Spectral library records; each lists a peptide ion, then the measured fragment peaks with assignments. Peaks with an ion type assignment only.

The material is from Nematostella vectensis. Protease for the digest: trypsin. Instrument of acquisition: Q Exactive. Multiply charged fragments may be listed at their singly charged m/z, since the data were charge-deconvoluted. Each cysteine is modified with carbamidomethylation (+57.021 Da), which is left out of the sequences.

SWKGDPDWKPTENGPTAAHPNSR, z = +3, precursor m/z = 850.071
175.118 3 y1
199.108 2 PT internal
213.087 11 DP internal
246.123 22 a2
274.118 17 b2
301.150 16 KGD internal
315.182 11 WK internal
385.135 2 GDPD internal
399.166 10 PDW internal
456.225 2 y4-NH3
459.234 7 b4
473.246 52 y4
475.744 2 y9++
504.253 2 y10++
527.263 11 PDWK internal
574.260 33 b5
610.307 21 y5
681.343 16 y6
715.841 2 y14-H2O++
752.383 7 y7
786.342 11 b7
853.420 6 y8
873.420 2 y16-NH3++
950.478 18 y9
972.419 9 b8
1007.501 18 y10
1065.484 2 y20-NH3++
1104.526 2 y11-NH3
1121.538 20 y11
1250.592 5 y12
1430.686 2 y14-H2O
1431.661 19 y14-NH3
1448.688 100 y14
1576.774 13 y15
1762.852 31 y16
1957.918 11 y18-NH3
1974.933 82 y18
2146.987 30 y20
2275.083 55 y21
Estimated confidence: very high

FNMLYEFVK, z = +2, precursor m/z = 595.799
84.045 6 Imm-E-H2O
84.081 12 Imm-K-NH3
86.097 37 Imm-L/I
102.055 4 Imm-E
104.053 12 Imm-M
120.081 100 Imm-F
129.102 16 y1-H2O
130.086 7 y1-NH3
136.076 16 Imm-Y
147.113 14 y1
217.136 20 ML-CO internal
234.124 6 a2
245.094 12 b2-NH3
245.130 7 ML internal
246.092 5 NM internal
246.181 7 y2
249.158 2 LY-CO internal
262.119 46 b2
277.118 3 EF internal
277.155 4 LY internal
293.113 10 YE internal
376.133 8 b3-NH3
393.161 4 b3
393.249 11 y3
406.197 3 LYE internal
440.182 11 YEF internal
522.295 7 y4
685.356 25 y5
798.440 16 y6
929.479 16 y7
1043.522 6 y8
Estimated confidence: very high

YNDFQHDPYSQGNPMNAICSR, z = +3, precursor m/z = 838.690
175.119 3 y1
262.152 3 y2
278.113 3 b2
345.158 10 AIC internal
422.180 8 y3
535.265 8 y4
606.301 11 y5
720.346 37 y6
851.397 10 y7
920.351 21 b7
948.437 100 y8
1062.483 6 y9
1119.510 9 y10
1152.470 3 a9
1180.460 5 b9
1334.616 13 y12
1566.612 6 b13
Estimated confidence: very high

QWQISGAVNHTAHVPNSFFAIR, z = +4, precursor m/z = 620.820
175.119 7 y1
212.103 7 PN internal
287.149 6 a2
298.117 10 b2-NH3
315.144 6 b2
359.240 5 y3
425.191 3 b3-H2O
426.177 16 b3-NH3
467.254 3 y8-H2O++
506.308 13 y4
653.382 5 y5
740.409 13 y6
753.367 4 b7-H2O
854.452 11 y7
934.485 13 y8-NH3
951.504 100 y8
1050.570 3 y9
1187.633 3 y10
1275.620 7 b12-H2O
1412.679 21 b13-H2O
1511.756 8 b14-H2O
1610.813 6 y14
1709.896 9 y15
1837.948 6 y17
1924.972 25 y18
2149.107 4 y20-NH3
Estimated confidence: very high

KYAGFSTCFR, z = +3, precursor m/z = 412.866
120.081 100 Imm-F
133.043 4 Imm-C(cam)
136.076 34 Imm-Y
158.092 2 y1-NH3
175.119 21 y1
292.130 3 YAG internal
322.187 12 y2
403.199 4 b4-NH3
420.224 15 b4
482.218 22 y3
567.293 6 b5
583.265 14 y4
670.296 5 y5
Estimated confidence: very high